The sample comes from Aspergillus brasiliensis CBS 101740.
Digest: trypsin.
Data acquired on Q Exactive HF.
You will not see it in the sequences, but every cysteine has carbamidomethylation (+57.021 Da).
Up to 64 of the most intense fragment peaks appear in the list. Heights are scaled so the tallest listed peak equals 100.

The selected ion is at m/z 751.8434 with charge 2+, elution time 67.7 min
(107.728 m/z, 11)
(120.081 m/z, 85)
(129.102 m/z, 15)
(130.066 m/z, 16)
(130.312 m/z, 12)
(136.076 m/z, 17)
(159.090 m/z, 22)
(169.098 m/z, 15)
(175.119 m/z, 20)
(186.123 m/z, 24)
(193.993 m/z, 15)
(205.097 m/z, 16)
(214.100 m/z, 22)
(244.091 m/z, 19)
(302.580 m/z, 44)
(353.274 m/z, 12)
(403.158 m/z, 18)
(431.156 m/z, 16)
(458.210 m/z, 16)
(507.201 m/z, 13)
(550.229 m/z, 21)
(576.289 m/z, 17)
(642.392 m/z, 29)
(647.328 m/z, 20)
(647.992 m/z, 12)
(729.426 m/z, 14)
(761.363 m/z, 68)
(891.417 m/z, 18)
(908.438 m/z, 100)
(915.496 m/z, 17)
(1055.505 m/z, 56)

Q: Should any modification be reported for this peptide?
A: None.

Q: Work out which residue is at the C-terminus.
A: R = arginine.

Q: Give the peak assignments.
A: 175.12: y1 +R, 576.29: y4 +TWN, 647.33: y5 +A, 761.36: y6 +N, 908.44: y7 +F, 1055.51: y8 +F, 205.10: b2 +FG, 458.21: y3-NH3, 891.42: y7-NH3, 431.16: b4-NH3, 244.09: int NE, 120.08: immonium F, 159.09: immonium W

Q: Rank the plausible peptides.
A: FGNEFFNATWNR
Conf.: 0.99

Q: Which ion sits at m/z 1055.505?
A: Peak at m/z 1055.505, assigned y8: the last 8 residues (FFNATWNR), charge 1+.

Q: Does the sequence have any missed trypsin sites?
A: No site was missed.